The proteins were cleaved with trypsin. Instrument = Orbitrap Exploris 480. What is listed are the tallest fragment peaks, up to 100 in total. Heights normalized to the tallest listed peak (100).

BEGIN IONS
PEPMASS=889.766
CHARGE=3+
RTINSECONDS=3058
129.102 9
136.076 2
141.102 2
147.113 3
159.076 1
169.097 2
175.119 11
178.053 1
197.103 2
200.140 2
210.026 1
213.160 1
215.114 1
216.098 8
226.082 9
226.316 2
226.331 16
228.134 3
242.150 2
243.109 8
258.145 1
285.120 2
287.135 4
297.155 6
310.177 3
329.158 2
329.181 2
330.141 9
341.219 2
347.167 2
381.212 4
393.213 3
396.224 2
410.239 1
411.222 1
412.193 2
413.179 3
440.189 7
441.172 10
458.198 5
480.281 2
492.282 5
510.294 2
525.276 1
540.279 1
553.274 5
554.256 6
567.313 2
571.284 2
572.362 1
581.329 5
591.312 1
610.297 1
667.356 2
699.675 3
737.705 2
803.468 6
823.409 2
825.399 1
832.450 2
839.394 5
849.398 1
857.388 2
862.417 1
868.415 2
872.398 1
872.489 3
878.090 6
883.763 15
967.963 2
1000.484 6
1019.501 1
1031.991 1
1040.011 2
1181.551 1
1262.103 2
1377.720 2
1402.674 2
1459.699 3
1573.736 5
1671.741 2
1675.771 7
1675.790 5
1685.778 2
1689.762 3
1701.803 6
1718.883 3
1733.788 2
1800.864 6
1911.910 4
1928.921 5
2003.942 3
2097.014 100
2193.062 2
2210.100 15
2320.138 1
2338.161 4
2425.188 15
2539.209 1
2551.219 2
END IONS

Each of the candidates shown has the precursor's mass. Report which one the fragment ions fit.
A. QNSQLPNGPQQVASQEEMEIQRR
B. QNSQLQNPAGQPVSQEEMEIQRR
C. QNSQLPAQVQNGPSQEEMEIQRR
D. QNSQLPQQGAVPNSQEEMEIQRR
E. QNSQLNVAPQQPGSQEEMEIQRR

Candidate C.

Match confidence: high
Fragment ions:
2097.014  y18
2425.188  y21
883.763  parent-H2O³⁺
2210.100  y19
175.119  y1
441.172  b4-NH3
330.141  b3
226.082  b2-NH3
243.109  b2
216.098  SQ internal
440.189  b4-H2O
1800.864  y15
1701.803  y14
1000.484  y17²⁺
297.155  PAQ internal
554.256  b5-NH3
1573.736  y13
553.274  b5-H2O
1928.921  y16
458.198  b4
1911.910  y16-NH3
2338.161  y20
1459.699  y12
228.134  QV internal
571.284  b5
396.224  PAQV internal
200.140  QV-CO internal
2193.062  y19-NH3
1402.674  y11
242.150  QL internal
329.181  SQL internal
169.097  PA internal
832.450  y6
141.102  PA-CO internal
1040.011  y18-H2O²⁺
2320.138  y20-H2O
215.114  a2
572.362  y4
410.239  QLPA internal